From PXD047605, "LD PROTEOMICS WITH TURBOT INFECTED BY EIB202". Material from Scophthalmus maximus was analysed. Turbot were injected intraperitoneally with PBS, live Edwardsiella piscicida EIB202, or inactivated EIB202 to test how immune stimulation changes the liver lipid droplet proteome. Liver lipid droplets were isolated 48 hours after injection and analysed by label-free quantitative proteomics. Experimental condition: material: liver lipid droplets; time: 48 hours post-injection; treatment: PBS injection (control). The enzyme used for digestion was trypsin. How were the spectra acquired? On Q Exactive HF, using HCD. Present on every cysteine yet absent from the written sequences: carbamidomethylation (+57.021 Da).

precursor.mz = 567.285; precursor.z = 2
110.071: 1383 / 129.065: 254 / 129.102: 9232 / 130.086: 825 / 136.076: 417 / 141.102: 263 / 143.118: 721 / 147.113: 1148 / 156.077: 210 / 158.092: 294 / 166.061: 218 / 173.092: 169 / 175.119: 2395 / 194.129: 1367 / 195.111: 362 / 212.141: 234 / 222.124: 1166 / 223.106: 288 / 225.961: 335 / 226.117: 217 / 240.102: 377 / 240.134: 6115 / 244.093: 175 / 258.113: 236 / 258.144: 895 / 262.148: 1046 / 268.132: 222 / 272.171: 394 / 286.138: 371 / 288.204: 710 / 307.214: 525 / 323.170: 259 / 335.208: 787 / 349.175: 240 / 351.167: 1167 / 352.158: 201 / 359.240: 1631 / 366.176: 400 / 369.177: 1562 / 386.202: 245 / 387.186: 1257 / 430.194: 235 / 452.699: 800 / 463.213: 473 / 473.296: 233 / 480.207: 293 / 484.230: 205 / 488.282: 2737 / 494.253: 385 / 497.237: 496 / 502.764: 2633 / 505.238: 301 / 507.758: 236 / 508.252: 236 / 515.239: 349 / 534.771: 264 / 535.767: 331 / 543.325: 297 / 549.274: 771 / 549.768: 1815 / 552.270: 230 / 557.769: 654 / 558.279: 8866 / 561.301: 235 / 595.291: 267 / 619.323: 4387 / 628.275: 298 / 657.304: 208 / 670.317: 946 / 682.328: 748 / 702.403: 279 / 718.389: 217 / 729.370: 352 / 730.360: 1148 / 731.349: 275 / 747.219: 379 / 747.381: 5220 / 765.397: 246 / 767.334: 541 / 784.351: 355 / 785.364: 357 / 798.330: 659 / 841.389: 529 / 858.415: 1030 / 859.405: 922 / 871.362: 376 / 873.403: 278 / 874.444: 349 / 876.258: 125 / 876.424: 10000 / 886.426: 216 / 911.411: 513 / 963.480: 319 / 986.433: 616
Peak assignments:
158.092,y1-NH3
175.119,y1
240.134,b2-H2O
258.144,b2
288.204,y2
359.240,y3
369.177,b3-H2O
386.202,internal KEQ
387.186,b3
488.282,y4
494.253,y8-NH3²⁺
497.237,b4-H2O
502.764,y8²⁺
558.279,precursor-H2O²⁺
619.323,y5
628.275,b5-H2O
729.370,y6-H2O
730.360,y6-NH3
747.381,y6
858.415,y7-H2O
859.405,y7-NH3
876.424,y7
Proposed peptide: EKEQMEALR, high
Modifications: none | Elemental formula: C46H80N14O17S | Cleavages seen: 8 of 8 | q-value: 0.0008 | Measured neutral mass: 1132.555 Da